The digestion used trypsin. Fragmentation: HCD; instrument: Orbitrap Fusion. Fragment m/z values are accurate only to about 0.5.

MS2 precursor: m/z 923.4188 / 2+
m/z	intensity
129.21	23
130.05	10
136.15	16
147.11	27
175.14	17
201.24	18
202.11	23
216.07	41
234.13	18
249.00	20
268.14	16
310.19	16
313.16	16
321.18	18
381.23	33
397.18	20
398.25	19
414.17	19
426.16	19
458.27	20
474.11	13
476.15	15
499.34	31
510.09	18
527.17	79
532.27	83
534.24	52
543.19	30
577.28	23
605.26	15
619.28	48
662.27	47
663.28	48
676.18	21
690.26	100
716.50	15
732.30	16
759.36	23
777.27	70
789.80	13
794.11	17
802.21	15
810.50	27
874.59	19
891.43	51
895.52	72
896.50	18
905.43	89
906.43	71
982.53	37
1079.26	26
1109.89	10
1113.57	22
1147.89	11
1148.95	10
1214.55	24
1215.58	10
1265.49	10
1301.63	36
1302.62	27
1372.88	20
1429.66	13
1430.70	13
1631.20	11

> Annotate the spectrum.
m/z 147.11: y_1
m/z 234.13: y_2
m/z 321.18: y_3
m/z 532.27: y_5
m/z 619.28: y_6
m/z 732.30: y_7
m/z 895.52: y_8
m/z 982.53: y_9
m/z 1113.57: y_10
m/z 1214.55: y_11
m/z 1301.63: y_12
m/z 1429.66: y_14
m/z 216.07: b_2
m/z 474.11: b_5
m/z 527.17: b_6-H2O
m/z 136.15: imm. Y
m/z 896.50: y_8 isotope
m/z 1215.58: y_11 isotope
m/z 1302.62: y_12 isotope
m/z 1430.70: y_14 isotope

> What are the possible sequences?
SQSNGASTMSYISPNSSK (high)

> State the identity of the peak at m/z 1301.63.
The peak at m/z 1301.63 is assigned to y_12, which represents the last 12 residues (STMSYISPNSSK), charge 1+.

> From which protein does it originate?
Poly(A)-specific ribonuclease PARN (parn, Q90ZA1), residues 151 to 168.

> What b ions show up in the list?
b2 and b5.

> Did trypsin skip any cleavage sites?
None present.